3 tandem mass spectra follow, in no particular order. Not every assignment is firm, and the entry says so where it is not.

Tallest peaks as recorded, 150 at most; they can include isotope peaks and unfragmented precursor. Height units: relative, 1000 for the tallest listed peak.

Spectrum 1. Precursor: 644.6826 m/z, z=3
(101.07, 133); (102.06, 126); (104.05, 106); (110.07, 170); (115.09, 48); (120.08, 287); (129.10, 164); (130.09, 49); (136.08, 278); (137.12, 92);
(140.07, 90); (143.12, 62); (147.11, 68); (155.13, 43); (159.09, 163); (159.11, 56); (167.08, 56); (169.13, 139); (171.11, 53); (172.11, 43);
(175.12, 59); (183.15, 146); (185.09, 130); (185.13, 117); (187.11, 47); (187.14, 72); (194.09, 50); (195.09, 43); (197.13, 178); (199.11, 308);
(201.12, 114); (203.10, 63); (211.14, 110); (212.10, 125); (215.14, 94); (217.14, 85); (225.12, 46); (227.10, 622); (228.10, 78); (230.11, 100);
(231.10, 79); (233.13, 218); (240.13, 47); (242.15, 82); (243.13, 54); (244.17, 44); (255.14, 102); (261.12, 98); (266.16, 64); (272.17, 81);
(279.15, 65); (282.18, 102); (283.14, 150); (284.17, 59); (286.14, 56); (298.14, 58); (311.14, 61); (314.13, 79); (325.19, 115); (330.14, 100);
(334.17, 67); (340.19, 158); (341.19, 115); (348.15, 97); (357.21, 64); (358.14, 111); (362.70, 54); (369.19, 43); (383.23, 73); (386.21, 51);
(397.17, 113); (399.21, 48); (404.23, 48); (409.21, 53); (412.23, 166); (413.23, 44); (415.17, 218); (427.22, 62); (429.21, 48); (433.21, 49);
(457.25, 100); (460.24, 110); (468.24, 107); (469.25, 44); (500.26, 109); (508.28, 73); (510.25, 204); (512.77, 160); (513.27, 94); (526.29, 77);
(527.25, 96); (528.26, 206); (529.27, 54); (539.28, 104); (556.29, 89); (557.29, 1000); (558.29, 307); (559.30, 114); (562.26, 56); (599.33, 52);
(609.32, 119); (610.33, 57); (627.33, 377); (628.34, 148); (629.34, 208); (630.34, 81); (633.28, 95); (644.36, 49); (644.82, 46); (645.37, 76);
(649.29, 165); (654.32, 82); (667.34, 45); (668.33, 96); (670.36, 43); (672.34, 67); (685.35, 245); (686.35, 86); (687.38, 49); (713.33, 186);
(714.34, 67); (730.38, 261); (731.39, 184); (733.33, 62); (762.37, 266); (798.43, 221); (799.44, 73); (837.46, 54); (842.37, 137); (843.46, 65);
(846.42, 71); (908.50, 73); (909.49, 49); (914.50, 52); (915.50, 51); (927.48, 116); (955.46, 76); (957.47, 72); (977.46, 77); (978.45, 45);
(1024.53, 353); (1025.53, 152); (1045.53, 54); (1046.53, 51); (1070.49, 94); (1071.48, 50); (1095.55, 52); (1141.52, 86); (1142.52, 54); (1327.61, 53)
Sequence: TPESIVPIAPELQPSTSR(+10)
Estimated probability: 99%
Fragment ions: 557.29 (y(5)), 627.33 (b(6)), 1024.53 (y(9)), 199.11 (b(2)), 558.29 (y(5)+i), 685.35 (y(6)), 798.43 (y(7)), 528.26 (b(5)), 510.25 (b(5)-H2O), 512.77 (y(9)(2+)), 340.19 (internal-PEL), 1025.53 (y(9)+i), 628.34 (b(6)+i), 101.07 (immonium Q), 102.06 (immonium E), 609.32 (b(6)-H2O), 185.13 (y(1)), 927.48 (y(8)), 559.30 (y(5)+2i), 397.17 (b(4)-H2O), 460.24 (y(4)), 468.24 (internal-PELQ), 539.28 (y(5)-H2O), 282.18 (internal-PIA), 668.33 (y(6)-NH3), 513.27 (y(9)(2+)+i), 686.35 (y(6)+i), 314.13 (internal-PES), 526.29 (internal-PESIV), 908.50 (b(9)), 508.28 (internal-PIAPE), 799.44 (y(7)+i), 334.17 (y(6)-H2O(2+)), 279.15 (y(5)(2+)), 427.22 (internal-PESI), 298.14 (internal-APE), 610.33 (b(6)-H2O+i), 286.14 (internal-PST), 837.46 (b(8)), 171.11 (a(2)), 187.11 (y(3)(2+)), 667.34 (y(6)-H2O), 469.25 (internal-PELQ+i)

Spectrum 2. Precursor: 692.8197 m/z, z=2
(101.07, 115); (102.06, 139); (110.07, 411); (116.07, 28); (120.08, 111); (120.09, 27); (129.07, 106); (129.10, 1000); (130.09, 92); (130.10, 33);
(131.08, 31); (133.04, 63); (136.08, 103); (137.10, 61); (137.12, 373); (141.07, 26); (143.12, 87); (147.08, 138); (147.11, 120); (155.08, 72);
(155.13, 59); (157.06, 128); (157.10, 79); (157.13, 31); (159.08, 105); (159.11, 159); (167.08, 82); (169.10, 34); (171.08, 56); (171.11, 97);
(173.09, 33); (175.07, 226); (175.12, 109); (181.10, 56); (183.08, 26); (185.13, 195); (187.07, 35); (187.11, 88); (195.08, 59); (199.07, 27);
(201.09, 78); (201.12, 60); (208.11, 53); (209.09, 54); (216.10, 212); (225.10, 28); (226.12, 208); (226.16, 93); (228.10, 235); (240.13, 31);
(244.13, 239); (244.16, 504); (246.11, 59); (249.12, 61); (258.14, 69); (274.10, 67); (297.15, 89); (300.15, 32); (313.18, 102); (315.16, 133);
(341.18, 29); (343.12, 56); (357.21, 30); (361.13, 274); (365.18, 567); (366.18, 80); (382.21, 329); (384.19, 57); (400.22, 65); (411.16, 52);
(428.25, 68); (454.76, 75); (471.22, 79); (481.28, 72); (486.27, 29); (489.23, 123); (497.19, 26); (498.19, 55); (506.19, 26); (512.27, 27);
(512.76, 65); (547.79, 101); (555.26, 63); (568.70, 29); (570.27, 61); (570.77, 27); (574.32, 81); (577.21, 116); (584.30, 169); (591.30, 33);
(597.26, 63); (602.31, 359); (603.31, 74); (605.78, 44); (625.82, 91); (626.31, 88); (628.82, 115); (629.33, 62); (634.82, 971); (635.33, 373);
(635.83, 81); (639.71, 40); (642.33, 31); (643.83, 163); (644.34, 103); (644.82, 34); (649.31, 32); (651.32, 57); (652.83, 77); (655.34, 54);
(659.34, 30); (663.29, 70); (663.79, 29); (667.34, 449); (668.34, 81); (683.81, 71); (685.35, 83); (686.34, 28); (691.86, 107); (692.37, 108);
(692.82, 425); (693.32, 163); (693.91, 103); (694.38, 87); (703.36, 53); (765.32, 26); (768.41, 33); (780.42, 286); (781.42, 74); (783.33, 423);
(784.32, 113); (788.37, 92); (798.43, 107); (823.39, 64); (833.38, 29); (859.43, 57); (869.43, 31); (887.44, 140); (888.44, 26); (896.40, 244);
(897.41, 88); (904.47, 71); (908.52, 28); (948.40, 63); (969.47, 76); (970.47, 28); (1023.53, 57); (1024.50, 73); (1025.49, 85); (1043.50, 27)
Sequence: SSADKIGEVSS(ph)PK
Estimated probability: 95%
Fragment ions: 129.10 (y(1)-H2O), 244.16 (y(2)), 692.82 (parent(2+)), 783.33 (y(7)), 602.31 (b(6)), 361.13 (b(4)), 896.40 (y(8)), 228.10 (b(3)-H2O), 175.07 (b(2)), 584.30 (b(6)-H2O), 643.83 (parent-H3PO4(2+)), 693.32 (parent(2+)+i), 887.44 (b(9)), 102.06 (immonium E), 147.08 (a(2)), 315.16 (internal-ADK), 157.06 (b(2)-H2O), 489.23 (b(5)), 147.11 (y(1)), 784.32 (y(7)+i), 798.43 (y(8)-H3PO4), 313.18 (y(3)-H3PO4), 226.16 (y(2)-H2O), 130.09 (y(1)-NH3), 788.37 (b(8)), 897.41 (y(8)+i), 685.35 (y(7)-H3PO4), 574.32 (a(6)), 471.22 (b(5)-H2O), 603.31 (b(6)+i), 1024.50 (y(9)), 683.81 (parent-H2O(2+)), 428.25 (internal-ADKI), 274.10 (internal-SAD), 512.76 (y(9)(2+)), 400.22 (y(4)-H3PO4), 597.26 (y(5)), 570.27 (y(10)(2+)), 246.11 (b(3)), 343.12 (b(4)-H2O), 498.19 (y(4)), 411.16 (y(3)), 605.78 (y(11)(2+)), 130.10 (y(1)-H2O+i), 300.15 (internal-IGE), 649.31 (y(12)(2+)), 869.43 (b(9)-H2O), 357.21 (internal-DKI), 659.34 (b(7)), 570.77 (y(10)(2+)+i), 1043.50 (b(11)-H3PO4), 888.44 (b(9)+i), 765.32 (y(7)-H2O)

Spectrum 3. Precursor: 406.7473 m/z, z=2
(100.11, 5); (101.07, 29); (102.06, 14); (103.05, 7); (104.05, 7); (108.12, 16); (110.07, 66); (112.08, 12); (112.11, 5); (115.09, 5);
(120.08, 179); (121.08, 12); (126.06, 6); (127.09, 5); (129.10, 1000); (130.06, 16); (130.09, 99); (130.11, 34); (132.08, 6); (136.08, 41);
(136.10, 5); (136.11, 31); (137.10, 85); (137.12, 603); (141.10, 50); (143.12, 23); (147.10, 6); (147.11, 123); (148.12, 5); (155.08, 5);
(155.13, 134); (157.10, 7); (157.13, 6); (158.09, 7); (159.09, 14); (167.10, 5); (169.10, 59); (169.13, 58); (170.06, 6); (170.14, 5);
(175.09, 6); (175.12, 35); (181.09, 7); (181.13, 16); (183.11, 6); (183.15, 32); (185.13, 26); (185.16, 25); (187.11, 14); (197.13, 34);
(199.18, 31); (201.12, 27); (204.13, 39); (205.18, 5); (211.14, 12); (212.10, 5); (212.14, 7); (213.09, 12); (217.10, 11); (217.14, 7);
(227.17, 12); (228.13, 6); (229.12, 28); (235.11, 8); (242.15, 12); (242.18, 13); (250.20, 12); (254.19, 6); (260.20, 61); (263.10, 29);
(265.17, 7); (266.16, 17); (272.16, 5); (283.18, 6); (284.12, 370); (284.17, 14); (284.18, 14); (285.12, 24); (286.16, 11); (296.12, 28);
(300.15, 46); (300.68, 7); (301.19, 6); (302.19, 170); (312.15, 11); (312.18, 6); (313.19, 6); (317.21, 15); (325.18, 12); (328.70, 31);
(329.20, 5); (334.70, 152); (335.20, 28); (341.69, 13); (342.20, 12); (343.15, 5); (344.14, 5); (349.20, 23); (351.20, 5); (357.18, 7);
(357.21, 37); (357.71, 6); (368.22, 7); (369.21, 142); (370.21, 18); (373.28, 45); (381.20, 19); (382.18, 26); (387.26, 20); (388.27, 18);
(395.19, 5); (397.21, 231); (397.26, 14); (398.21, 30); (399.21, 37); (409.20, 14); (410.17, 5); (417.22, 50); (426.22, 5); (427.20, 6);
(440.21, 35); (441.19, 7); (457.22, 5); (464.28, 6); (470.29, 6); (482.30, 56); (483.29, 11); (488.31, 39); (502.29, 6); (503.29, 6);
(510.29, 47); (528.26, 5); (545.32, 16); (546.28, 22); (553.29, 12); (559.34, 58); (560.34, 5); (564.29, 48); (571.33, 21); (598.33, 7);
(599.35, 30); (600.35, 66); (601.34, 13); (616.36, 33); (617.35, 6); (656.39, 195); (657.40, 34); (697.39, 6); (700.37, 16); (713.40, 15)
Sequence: (cam)-VPADLLK
Estimated probability: 50%
Other contenders: PVQDLIK, 20%
Fragment ions for the first candidate: 129.10 (a(1)), 284.12 (internal-PAD), 397.21 (internal-PADL), 656.39 (y(6)), 147.11 (y(1)), 130.09 (y(1)-NH3), 260.20 (y(2)), 559.34 (y(5)), 510.29 (internal-PADLL), 300.15 (internal-ADL), 373.28 (y(3)), 488.31 (y(4)), 440.21 (b(4)), 130.11 (a(1)+i), 657.40 (y(6)+i), 328.70 (y(6)(2+)), 398.21 (internal-PADL+i), 285.12 (internal-PAD+i), 242.18 (y(2)-H2O), 325.18 (b(3)), 342.20 (internal-DLL), 553.29 (b(5)), 157.10 (b(1)), 560.34 (y(5)+i), 148.12 (y(1)+i)

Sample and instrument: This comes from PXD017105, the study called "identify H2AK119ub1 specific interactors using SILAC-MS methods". Derived from Homo sapiens. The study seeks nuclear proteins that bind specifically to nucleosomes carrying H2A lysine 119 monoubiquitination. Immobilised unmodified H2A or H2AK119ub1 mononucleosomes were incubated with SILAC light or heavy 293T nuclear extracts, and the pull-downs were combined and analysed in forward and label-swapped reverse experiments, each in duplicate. Enzymatic digestion was performed using trypsin. Fragmentation by HCD; spectra measured on Q Exactive.